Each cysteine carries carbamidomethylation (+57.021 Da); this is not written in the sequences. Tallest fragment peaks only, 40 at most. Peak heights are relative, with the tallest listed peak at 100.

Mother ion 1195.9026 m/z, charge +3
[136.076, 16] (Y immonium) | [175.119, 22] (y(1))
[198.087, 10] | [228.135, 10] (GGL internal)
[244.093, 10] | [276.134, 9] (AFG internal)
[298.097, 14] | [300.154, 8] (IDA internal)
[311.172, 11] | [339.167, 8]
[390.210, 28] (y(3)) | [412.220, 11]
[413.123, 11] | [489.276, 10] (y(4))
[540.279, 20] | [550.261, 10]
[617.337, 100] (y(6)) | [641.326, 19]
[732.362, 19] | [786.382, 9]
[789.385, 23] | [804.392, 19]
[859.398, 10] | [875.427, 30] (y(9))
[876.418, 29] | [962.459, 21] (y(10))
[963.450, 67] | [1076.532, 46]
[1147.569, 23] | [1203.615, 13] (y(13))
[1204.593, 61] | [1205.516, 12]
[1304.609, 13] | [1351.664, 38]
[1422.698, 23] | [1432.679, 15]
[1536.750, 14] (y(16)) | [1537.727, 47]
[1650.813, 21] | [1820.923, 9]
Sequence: [+42.0106]-M[+15.9949]TGGLQTYASDQVQNNGLIDAFGALSSGNGAVSQR
Certainty: 60%

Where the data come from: The origin of the sample is Homo sapiens. The sample: clinical group: histologically normal; time: fetal; material: gut; extract: SDS-PAGE gel protein fractionation; method: gel fractionation, LTQ Orbitrap Velos; fraction: 09. Digestion protease: trypsin. The fragmentation method was HCD.